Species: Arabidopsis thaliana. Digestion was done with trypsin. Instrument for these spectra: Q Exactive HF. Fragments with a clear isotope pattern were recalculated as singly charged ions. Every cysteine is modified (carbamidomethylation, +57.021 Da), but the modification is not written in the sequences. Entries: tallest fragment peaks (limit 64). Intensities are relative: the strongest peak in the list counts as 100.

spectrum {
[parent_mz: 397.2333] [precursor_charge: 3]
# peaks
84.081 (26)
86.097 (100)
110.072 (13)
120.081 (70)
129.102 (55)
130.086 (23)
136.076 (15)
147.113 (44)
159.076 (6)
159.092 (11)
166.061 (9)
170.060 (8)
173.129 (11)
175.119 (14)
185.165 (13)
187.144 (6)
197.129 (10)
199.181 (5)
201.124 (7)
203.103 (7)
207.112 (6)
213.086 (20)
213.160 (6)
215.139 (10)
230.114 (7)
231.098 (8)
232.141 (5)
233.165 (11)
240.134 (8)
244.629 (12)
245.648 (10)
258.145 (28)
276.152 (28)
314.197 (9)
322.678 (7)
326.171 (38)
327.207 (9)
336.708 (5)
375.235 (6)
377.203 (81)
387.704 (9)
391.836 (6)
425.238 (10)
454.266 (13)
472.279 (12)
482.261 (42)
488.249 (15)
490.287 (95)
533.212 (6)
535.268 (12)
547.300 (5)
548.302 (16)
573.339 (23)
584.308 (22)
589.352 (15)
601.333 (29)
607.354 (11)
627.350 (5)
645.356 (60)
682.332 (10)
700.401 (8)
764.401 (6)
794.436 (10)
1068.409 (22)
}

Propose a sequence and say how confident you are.
FKPDLVITEK, probability 0.99

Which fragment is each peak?
84.081 (K-NH3 immonium), 86.097 (L/I immonium), 120.081 (F immonium), 129.102 (y1-H2O), 130.086 (y1-NH3), 147.113 (y1), 185.165 (int. LV-CO), 187.144 (int. IT-CO), 197.129 (int. IT-H2O), 203.103 (int. TE-CO), 213.086 (int. PD), 213.160 (int. LV), 215.139 (int. IT), 231.098 (int. TE), 244.629 (b4^2+), 245.648 (y4^2+), 258.145 (y2-H2O), 276.152 (y2), 326.171 (int. PDL), 377.203 (y3), 425.238 (int. PDLV), 454.266 (int. KPDL), 472.279 (y4-H2O), 488.249 (b4), 490.287 (y4), 573.339 (a5), 584.308 (b5-NH3), 589.352 (y5), 601.333 (b5), 700.401 (b6)

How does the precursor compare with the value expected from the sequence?
Against the calculated m/z of 397.2324, the error is +2.2 ppm.

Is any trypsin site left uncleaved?
No missed cleavages.